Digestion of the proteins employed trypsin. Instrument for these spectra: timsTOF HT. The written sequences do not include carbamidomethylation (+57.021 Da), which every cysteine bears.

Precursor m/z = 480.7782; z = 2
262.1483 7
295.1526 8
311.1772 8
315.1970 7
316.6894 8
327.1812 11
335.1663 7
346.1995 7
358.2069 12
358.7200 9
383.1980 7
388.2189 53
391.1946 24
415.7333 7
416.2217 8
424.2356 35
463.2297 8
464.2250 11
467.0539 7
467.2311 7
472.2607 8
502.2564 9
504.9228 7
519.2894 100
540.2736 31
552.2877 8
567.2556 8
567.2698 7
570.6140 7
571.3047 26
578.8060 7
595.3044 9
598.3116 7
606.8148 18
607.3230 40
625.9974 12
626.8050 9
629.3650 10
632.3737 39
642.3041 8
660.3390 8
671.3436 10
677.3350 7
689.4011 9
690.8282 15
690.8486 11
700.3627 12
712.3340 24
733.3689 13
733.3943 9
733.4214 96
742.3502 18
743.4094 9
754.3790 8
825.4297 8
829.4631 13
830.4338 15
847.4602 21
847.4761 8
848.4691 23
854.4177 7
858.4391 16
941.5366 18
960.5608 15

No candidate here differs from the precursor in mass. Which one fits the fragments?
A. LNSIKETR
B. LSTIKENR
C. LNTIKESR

C, peptide LNTIKESR.

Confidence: almost certain
Identified fragments: y2 at 262.1483, y5 2+ at 316.6894, y6-H2O 2+ at 358.2069, y3 at 391.1946, y7 2+ at 424.2356, precursor-NH3 2+ at 472.2607, y4 at 519.2894, y5 at 632.3737, y6 at 733.4214, y7-NH3 at 830.4338, y7 at 847.4602